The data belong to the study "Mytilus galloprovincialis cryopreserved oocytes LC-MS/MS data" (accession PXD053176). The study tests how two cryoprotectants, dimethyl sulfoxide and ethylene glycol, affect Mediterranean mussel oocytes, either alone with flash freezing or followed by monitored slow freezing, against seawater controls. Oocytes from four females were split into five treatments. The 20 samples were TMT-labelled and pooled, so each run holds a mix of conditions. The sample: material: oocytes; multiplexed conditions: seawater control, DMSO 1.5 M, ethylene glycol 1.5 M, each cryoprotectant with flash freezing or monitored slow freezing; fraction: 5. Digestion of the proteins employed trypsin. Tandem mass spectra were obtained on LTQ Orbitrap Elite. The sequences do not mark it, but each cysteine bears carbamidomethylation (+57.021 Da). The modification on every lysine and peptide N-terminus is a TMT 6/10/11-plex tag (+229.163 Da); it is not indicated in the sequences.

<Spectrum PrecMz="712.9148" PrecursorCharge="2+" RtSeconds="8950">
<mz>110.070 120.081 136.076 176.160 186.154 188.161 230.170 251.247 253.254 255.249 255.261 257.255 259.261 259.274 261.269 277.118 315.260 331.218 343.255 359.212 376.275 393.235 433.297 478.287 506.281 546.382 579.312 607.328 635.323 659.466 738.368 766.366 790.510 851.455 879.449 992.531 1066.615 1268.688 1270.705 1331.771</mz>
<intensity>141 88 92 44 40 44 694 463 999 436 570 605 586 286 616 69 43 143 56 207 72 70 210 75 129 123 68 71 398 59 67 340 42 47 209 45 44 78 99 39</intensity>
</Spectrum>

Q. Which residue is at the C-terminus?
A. K = lysine.

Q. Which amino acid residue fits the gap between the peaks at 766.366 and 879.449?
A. Here the gap is 113.083, a match for leucine or isoleucine (L/I) with its residue mass of 113.084.

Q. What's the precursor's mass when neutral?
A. The m/z less the proton mass (1.00728), all multiplied by 2, is 1423.815 Da.

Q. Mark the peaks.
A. 230.170 cleaved tag, 635.323 b3, 766.366 b4, 433.297 y2, 879.449 b5, 359.212 b1, 331.218 a1, 506.281 b2, 546.382 y3, 120.081 imm(F), 478.287 a2, 376.275 y1, 607.328 a3, 738.368 a4, 659.466 y4, 851.455 a5, 992.531 b6, 1066.615 y7, 790.510 y5

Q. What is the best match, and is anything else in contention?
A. EFEMLLGK
Est. probability: 99%

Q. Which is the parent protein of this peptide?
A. Nuclear pore protein (MGAL_10B026958, A0A8B6FYP7), residues 203 to 210.